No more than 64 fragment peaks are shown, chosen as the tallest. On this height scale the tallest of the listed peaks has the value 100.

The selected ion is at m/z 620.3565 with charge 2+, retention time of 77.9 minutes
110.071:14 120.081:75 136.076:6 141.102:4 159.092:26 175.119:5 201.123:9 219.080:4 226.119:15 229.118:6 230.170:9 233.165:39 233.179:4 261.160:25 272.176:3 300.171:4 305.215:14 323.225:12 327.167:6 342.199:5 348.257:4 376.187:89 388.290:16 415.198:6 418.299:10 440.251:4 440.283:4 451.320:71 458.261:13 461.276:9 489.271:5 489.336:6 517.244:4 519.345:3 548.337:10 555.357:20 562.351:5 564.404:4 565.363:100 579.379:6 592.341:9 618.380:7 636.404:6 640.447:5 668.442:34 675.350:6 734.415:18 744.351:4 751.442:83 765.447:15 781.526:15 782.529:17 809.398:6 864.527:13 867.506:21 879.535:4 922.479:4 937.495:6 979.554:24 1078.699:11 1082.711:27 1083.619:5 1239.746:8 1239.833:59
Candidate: FLDLWNK[+304.2071] (0.95)
Modifications: a TMTpro tag on K7
Calculated monoisotopic mass: 1238.6984 Da
Precursor mass error: +0.0 ppm
Intensity explained: 59%
Bonds covered: 5 of 6
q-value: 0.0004
Precursor neutral mass: 1238.698 Da
Explained peaks: 120.081 -> immonium F; 159.092 -> immonium W; 201.123 -> int. LD-CO; 229.118 -> int. LD; 233.165 -> a(2)+; 261.160 -> b(2)+; 272.176 -> int. LW-CO; 300.171 -> int. LW; 305.215 -> tag ion; 376.187 -> b(3)+; 415.198 -> int. DLW; 451.320 -> y(1)+; 461.276 -> a(4)+; 489.271 -> b(4)+; 548.337 -> y(2)-NH3+; 565.363 -> y(2)+; 675.350 -> b(5)+; 734.415 -> y(3)-NH3+; 751.442 -> y(3)+; 864.527 -> y(4)+; 979.554 -> y(5)+

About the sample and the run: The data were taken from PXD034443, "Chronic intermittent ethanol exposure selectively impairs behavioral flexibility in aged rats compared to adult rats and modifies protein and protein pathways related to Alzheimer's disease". Organism: Rattus norvegicus. Recorded for this sample: material: hippocampus; time: young adult (8 weeks old at start); tmt mix: ethanol gavage and water gavage rats; fraction: 15. The protein sample was treated with trypsin for digestion. Instrument of acquisition: Q Exactive HF.